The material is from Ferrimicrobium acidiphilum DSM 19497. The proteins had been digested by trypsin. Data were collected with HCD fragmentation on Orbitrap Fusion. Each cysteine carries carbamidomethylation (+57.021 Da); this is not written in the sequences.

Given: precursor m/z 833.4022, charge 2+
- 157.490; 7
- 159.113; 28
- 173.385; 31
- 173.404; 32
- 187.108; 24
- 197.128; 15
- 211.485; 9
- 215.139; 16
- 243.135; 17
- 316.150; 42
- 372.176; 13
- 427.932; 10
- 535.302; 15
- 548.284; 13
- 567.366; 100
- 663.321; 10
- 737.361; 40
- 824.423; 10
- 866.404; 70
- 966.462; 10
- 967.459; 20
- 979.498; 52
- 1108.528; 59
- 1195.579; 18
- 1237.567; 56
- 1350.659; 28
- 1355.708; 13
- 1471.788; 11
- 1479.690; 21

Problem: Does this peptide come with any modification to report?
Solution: Modifications to report: none.

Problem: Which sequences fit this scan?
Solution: SVELEEIESDNRVF 0.99

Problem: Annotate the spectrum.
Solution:
* 159.11 = a(2)
* 187.11 = b(2)
* 215.14 = int. EL-CO
* 243.14 = int. EL
* 316.15 = b(3)
* 372.18 = int. ELE
* 535.30 = y(4)
* 737.36 = y(6)
* 866.40 = y(7)
* 979.50 = y(8)
* 1108.53 = y(9)
* 1237.57 = y(10)
* 1350.66 = y(11)
* 1479.69 = y(12)

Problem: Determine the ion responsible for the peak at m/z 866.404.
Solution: m/z 866.404 is due to y(7), that is, the last 7 residues (ESDNRVF), charge 1+.

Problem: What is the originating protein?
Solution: 6-aminohexanoate-cyclic-dimer hydrolase (nylA1, A0A0D8FVF4), residues 332 to 345.

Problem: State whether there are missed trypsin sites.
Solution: The count is 1, after R12.

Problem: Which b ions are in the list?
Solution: b2 and b3.